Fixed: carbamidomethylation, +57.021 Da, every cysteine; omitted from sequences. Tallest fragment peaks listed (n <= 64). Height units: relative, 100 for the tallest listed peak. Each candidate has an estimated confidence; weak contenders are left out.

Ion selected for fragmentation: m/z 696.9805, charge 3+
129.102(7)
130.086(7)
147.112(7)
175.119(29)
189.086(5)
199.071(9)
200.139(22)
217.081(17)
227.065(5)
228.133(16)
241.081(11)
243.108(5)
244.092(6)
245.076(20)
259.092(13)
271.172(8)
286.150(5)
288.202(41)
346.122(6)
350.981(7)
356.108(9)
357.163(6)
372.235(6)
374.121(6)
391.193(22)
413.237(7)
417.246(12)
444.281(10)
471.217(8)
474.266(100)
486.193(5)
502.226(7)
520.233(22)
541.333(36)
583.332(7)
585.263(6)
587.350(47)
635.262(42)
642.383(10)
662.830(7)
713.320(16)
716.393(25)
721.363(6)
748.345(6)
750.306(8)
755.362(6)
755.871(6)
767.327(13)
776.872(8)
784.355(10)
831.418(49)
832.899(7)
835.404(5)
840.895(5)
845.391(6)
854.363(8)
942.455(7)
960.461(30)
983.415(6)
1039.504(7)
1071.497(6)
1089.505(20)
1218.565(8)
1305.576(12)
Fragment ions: [(175.12, "y1"), (288.20, "y2"), (417.25, "y3"), (474.27, "y4"), (587.35, "y5"), (716.39, "y6"), (831.42, "y7"), (960.46, "y8"), (1089.51, "y9"), (1305.58, "y11"), (228.13, "b2"), (471.22, "b4"), (585.26, "b5"), (713.32, "b6"), (784.36, "b7"), (271.17, "y2-17"), (942.46, "y8-18"), (1071.50, "y9-18"), (767.33, "b7-17"), (854.36, "b8-17"), (200.14, "a2"), (189.09, "int(SE-28)"), (199.07, "int(SE-18)"), (217.08, "int(SE)"), (227.07, "int(ED-18)"), (241.08, "int(EE-18)"), (243.11, "int(NQ)"), (244.09, "int(NE)"), (245.08, "int(ED)"), (259.09, "int(EE)"), (346.12, "int(SEE)"), (356.11, "int(EED-18)"), (374.12, "int(EED)"), (413.24, "int(LGEL)"), (486.19, "int(NENQ)")]
Plausible peptides:
1. NLNENQASEEEDELGELR, probability 0.99
Chemical formula: C83H133N25O38
Theoretical neutral mass: 2087.9243 Da
Error: -2.2 ppm
Protein match: Protein phosphatase 1 regulatory subunit 1B (PPP1R1B, Q9UD71)
Location: 95-112
Taxon: Homo sapiens
Order not fixed by the main ion series: N1-L2, N3-E4, S8-E9

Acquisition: The biological material was derived from Homo sapiens. Fragmentation mode: HCD.